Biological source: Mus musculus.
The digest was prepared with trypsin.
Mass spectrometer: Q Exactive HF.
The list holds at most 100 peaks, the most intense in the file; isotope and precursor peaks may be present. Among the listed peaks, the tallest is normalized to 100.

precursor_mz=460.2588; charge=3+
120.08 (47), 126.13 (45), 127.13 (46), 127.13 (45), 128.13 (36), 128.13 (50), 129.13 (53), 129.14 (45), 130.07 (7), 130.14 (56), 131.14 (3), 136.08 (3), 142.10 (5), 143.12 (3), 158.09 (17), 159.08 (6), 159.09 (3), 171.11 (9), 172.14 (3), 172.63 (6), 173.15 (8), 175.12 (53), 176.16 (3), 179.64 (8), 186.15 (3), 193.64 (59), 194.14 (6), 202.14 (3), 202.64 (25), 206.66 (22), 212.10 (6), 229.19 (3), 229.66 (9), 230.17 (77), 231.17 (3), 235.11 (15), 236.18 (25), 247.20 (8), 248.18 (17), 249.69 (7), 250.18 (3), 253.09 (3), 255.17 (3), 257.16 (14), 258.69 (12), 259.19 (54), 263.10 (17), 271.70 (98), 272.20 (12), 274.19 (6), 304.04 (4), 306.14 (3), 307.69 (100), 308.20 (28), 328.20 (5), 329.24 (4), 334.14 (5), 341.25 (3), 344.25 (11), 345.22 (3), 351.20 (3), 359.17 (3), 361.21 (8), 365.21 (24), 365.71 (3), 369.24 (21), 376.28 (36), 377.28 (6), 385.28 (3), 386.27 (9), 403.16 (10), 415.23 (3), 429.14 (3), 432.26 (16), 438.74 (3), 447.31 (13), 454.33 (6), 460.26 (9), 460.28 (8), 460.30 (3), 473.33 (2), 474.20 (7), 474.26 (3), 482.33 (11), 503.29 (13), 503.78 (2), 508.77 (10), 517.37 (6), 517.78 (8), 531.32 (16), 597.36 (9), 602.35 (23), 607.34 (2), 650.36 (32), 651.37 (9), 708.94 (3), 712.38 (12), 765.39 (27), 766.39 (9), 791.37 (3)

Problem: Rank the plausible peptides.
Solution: [TMT6plex]-RLN[Deamidated]DFASAVR - 99%

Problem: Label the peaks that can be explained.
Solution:
Imm-F	120.08
reporter ion	126.13
reporter ion	127.13
reporter ion	127.13
reporter ion	128.13
reporter ion	128.13
reporter ion	129.13
reporter ion	129.14
reporter ion	130.14
reporter ion	131.14
int(AV-CO)	143.12
y1-NH3	158.09
int(AS)	159.08
int(AV)	171.11
y1	175.12
b1++	193.64
b1++ iso1	194.14
intact tag	230.17
intact tag iso1	231.17
int(DF-CO)	235.11
b2++	250.18
y2-NH3	257.16
int(DF)	263.10
y2	274.19
int(FAS)	306.14
b3++	307.69
b3++ iso1	308.20
y3-NH3	328.20
int(DFA)	334.14
y3	345.22
b4++	365.21
b4++ iso1	365.71
b1	386.27
y4-NH3	415.23
y4	432.26
b5++	438.74
parent+++	460.26
b6++	474.26
b2-NH3	482.33
y5	503.29
b7-H2O++	508.77
b7++	517.78
b3-NH3	597.36
y6	650.36
y6 iso1	651.37
b4-NH3	712.38
y7	765.39
y7 iso1	766.39

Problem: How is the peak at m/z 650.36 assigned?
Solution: m/z 650.36 is identified as y6, representing the last 6 residues (FASAVR), charge 1+.

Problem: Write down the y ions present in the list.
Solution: y1, y2, y3, y4, y5, y6 and y7.

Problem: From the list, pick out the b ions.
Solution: b1, b2, b3, b4, b5, b6 and b7.

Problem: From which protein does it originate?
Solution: Cytochrome c oxidase subunit 5A, mitochondrial (Cox5a, P12787), residues 94 to 103.